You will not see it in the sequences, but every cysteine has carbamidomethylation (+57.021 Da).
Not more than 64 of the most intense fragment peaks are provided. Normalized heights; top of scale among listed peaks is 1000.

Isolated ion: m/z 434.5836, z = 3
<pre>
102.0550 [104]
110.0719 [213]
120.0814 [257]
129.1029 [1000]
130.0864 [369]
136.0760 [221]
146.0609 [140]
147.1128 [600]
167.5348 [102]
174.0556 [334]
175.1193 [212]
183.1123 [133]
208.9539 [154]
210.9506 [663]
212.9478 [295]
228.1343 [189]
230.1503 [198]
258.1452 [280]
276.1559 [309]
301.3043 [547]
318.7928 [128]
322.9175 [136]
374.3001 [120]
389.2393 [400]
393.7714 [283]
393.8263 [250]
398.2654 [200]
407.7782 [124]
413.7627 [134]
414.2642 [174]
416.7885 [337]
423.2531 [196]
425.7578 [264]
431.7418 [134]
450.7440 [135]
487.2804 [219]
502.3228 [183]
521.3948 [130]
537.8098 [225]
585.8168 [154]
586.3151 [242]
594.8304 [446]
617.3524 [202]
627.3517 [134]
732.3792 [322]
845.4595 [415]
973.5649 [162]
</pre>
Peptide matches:
#1 LNTKLDDILEK (almost certain)
Molecular formula: C57H100N14O20; Calculated monoisotopic mass: 1300.7238 Da; Cleavages seen: 10 of 10; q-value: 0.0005; Protein: Matrilin-3 (MATN3, O15232); Position in protein: 465-475; Species: Homo sapiens
Assignments:
<pre>
102.0550 [104] "immonium E"
110.0719 [213] "?"
120.0814 [257] "?"
129.1029 [1000] "y1-H2O"
130.0864 [369] "y1-NH3"
136.0760 [221] "?"
146.0609 [140] "?"
147.1128 [600] "y1"
167.5348 [102] "?"
174.0556 [334] "?"
175.1193 [212] "?"
183.1123 [133] "?"
208.9539 [154] "?"
210.9506 [663] "?"
212.9478 [295] "?"
228.1343 [189] "b2"
230.1503 [198] "?"
258.1452 [280] "y2-H2O"
276.1559 [309] "y2"
301.3043 [547] "?"
318.7928 [128] "?"
322.9175 [136] "?"
374.3001 [120] "?"
389.2393 [400] "y3"
393.7714 [283] "?"
393.8263 [250] "?"
398.2654 [200] "?"
407.7782 [124] "?"
413.7627 [134] "?"
414.2642 [174] "?"
416.7885 [337] "?"
423.2531 [196] "?"
425.7578 [264] "?"
431.7418 [134] "?"
450.7440 [135] "?"
487.2804 [219] "y8 2+"
502.3228 [183] "y4"
521.3948 [130] "?"
537.8098 [225] "y9 2+"
585.8168 [154] "y10-H2O 2+"
586.3151 [242] "y10-NH3 2+"
594.8304 [446] "y10 2+"
617.3524 [202] "y5"
627.3517 [134] "?"
732.3792 [322] "y6"
845.4595 [415] "y7"
973.5649 [162] "y8"
</pre>

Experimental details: organism=Homo sapiens. The sample: material: articular cartilage; clinical group: normal (Collins grade 0-1); treatment: no treatment; time: 21 days culture; medium: low-glucose phenol red-free DMEM. Peptides were generated by digestion with trypsin. The fragmentation method was HCD, and the measurements were made on Q Exactive HF-X.